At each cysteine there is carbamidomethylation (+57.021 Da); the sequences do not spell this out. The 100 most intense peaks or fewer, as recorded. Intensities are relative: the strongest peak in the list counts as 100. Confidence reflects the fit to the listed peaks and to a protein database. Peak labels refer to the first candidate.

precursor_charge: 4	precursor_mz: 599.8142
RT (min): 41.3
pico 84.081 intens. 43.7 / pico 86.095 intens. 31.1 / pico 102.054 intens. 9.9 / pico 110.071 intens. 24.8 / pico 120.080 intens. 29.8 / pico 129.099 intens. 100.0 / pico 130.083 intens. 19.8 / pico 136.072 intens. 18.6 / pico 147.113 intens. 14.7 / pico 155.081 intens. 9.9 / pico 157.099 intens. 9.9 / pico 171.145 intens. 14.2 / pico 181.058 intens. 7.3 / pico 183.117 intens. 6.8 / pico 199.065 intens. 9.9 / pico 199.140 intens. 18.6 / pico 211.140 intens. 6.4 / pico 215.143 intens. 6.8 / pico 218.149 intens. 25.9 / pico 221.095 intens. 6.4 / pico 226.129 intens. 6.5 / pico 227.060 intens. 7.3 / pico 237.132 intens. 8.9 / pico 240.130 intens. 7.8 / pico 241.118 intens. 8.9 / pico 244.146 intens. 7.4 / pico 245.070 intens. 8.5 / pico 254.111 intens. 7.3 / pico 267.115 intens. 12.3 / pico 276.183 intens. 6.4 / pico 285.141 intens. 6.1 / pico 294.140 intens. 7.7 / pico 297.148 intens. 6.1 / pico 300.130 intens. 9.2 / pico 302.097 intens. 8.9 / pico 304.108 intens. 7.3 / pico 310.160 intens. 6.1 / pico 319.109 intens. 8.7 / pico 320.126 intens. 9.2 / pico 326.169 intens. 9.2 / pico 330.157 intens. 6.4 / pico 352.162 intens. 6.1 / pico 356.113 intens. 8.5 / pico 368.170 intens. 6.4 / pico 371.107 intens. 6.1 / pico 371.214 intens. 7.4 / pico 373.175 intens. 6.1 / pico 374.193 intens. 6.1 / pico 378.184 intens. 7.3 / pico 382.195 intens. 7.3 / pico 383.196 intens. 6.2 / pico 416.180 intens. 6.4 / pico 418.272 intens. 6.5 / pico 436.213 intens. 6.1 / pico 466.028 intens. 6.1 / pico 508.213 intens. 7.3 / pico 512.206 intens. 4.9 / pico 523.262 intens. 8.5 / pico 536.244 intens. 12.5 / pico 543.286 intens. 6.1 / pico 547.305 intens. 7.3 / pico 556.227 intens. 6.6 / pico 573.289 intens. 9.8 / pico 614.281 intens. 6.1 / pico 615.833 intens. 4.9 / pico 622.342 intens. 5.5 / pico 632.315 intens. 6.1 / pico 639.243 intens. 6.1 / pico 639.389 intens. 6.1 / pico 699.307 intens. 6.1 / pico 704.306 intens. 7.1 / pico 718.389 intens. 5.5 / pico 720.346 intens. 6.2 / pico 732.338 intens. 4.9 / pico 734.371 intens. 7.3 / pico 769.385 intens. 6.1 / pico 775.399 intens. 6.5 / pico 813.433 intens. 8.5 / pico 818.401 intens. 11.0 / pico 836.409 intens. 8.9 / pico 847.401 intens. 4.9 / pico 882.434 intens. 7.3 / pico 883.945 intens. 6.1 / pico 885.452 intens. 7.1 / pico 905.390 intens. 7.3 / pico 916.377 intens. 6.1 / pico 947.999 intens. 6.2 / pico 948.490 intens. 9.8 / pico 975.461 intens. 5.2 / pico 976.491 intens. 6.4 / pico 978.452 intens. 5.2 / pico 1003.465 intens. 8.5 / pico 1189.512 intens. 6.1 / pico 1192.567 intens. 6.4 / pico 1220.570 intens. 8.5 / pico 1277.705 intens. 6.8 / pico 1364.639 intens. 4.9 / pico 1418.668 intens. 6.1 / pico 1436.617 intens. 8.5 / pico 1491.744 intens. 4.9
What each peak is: y1 147.113, y2 218.149, y4 418.272, y5 547.305, y11++ 615.833, y15++ 883.945, y16++ 947.999, b2 157.099, b11++ 632.315, b14++ 818.401, y1-NH3 130.083, b7-H2O++ 371.214, a2 129.099, KED internal 373.175, imm(K-NH3) 84.081, imm(L/I) 86.095, imm(E) 102.054, imm(F) 120.080, y16++ isotope 948.490
Leading candidate: GVVVFKEDEYPRDTTLESLAK (99%)
Modified residues: none
Chemical formula: C107H170N26O36
Error: +0.2 ppm
Intensity explained: 36%
Bond coverage: 10 of 20
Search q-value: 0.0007
Observed mass: 2395.228 Da

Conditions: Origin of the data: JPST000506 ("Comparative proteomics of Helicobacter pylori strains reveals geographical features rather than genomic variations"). Sample conditions: organism: Helicobacter pylori. Protein digestion was performed with trypsin.